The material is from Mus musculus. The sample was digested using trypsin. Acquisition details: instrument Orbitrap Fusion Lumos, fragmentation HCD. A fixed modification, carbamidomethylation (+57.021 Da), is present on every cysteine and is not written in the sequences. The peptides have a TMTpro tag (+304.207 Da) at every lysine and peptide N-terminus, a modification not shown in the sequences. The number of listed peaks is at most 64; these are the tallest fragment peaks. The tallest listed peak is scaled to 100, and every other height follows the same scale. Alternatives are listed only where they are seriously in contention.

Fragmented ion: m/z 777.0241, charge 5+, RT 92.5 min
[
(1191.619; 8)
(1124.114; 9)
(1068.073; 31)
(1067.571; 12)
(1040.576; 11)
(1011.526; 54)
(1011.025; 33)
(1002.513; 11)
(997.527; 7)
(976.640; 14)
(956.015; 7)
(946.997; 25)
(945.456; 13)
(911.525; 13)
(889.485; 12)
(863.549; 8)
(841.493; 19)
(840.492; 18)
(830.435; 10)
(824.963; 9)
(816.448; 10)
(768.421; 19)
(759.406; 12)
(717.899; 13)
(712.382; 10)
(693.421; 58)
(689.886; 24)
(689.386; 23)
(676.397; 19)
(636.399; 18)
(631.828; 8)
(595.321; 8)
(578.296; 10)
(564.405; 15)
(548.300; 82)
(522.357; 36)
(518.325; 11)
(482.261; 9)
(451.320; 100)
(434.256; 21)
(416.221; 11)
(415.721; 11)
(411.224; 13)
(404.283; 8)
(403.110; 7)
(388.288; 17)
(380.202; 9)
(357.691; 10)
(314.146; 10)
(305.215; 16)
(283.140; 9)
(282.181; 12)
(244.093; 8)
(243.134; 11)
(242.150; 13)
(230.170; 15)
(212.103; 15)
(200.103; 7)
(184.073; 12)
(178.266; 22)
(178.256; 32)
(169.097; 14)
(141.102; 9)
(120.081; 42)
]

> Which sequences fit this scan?
* ENPNAN(+0.98)KGTLEDQIIQANPALEAFGNAK, probability 99%

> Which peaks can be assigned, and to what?
451.320 = y1, 522.357 = y2, 636.399 = y3, 693.421 = y4, 840.492 = y5, 911.525 = y6, 1040.576 = y7, 434.256 = b1, 548.300 = b2, 759.406 = b4, 830.435 = b5, 945.456 = b6, 689.386 = b7^2, 717.899 = b8^2, 768.421 = b9^2, 824.963 = b10^2, 889.485 = b11^2, 946.997 = b12^2, 1011.025 = b13^2, 1067.571 = b14^2, 1124.114 = b15^2, 676.397 = y4-17, 816.448 = b10-17^2, 1002.513 = b13-17^2, 141.102 = internal PA-28, 169.097 = internal PA, 200.103 = internal QA, 212.103 = internal NP, 242.150 = internal QI, 243.134 = internal LE, 244.093 = internal DQ, 282.181 = internal PAL, 283.140 = internal PNA, 314.146 = internal QAN, 411.224 = internal PALE, 482.261 = internal PALEA, 120.081 = Imm-F, 305.215 = whole tag, 689.886 = b7^2 13C, 841.493 = y5 13C, 1011.526 = b13^2 13C

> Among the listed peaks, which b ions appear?
b1, b2, b4, b5, b6, b7, b8, b9, b10, b11, b12, b13, b14 and b15.

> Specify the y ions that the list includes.
y1, y2, y3, y4, y5, y6 and y7.

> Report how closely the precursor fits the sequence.
Theory gives m/z 777.0230; the error is then +1.4 ppm.